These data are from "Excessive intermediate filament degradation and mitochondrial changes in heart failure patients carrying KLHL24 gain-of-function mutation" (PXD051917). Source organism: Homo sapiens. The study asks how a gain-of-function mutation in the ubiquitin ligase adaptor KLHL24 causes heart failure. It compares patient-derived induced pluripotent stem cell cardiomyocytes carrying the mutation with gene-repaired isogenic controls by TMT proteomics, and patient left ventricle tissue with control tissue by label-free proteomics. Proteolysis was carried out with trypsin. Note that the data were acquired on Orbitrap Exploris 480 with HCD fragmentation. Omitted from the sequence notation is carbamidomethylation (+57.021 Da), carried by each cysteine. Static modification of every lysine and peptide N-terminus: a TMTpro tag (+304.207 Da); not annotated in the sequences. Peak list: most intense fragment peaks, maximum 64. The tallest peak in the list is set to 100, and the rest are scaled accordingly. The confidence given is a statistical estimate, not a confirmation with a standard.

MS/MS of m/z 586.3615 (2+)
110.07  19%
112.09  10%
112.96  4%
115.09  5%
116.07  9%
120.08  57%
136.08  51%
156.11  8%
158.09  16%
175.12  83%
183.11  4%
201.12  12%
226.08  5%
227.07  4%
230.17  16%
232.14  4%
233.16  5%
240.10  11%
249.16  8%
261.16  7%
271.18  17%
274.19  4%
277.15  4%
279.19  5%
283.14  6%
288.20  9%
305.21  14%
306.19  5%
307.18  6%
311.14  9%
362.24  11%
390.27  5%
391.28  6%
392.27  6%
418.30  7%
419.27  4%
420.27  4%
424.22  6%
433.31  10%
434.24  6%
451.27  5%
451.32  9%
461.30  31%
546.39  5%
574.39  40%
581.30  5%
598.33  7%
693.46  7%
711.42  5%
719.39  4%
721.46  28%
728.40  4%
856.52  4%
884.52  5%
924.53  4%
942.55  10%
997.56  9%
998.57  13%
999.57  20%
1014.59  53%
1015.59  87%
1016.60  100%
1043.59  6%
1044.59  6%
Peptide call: GVIFYLR
Certainty: almost certain, 99%
PTMs: only the fixed ones
Precursor error: -0.1 ppm
Share of listed intensity explained: 50%
Bonds covered: 6 of 6
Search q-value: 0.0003
Protein: Apoptosis-inducing factor 1, mitochondrial (AIFM1, O95831)
Order not fixed by the main ion series: none
Interpreted peaks:
| m/z | ion |
|---|---|
| 112.09 | imm R-NH3 |
| 120.08 | imm F |
| 136.08 | imm Y |
| 158.09 | y1-NH3 |
| 175.12 | y1 |
| 233.16 | int IF-CO |
| 249.16 | int YL-CO |
| 261.16 | int IF |
| 271.18 | y2-NH3 |
| 277.15 | int YL |
| 283.14 | int FY-CO |
| 288.20 | y2 |
| 305.21 | intact tag |
| 311.14 | int FY |
| 362.24 | b1 |
| 424.22 | int IFY |
| 433.31 | a2 |
| 434.24 | y3-NH3 |
| 451.27 | y3 |
| 461.30 | b2 |
| 546.39 | a3 |
| 574.39 | b3 |
| 581.30 | y4-NH3 |
| 598.33 | y4 |
| 693.46 | a4 |
| 711.42 | y5 |
| 721.46 | b4 |
| 856.52 | a5 |
| 884.52 | b5 |